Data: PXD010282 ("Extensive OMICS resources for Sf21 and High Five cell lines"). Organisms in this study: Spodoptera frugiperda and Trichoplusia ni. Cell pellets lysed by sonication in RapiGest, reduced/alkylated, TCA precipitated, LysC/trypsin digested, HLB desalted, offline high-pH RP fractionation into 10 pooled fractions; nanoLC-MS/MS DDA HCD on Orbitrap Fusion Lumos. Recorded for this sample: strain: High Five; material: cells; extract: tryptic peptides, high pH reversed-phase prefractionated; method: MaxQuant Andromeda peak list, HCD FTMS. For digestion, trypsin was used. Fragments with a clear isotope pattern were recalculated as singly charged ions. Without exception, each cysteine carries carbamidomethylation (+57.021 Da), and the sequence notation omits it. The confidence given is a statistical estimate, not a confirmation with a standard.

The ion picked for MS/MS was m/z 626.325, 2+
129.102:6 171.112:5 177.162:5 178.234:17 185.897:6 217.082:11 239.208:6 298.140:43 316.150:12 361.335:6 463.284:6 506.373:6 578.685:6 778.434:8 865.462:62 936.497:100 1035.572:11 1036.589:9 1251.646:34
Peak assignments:
ion	m/z
y9	936.497
y8	865.462
b3-18	298.140
parent	1251.646
b3	316.150
b2	217.082
y10	1035.572
y7	778.434
y4	463.284
y1-18	129.102
internal VA	171.112
Potential peptides:
1) DTVASTVDSTKK, fairly confident
Monoisotopic mass: 1250.6354 Da | Matched intensity: 83% | Backbone bonds with an ion: 5 of 11 | Precursor neutral mass: 1250.635 Da | Order not shown by the fragments: D1-T2, T6-D8, S9-K12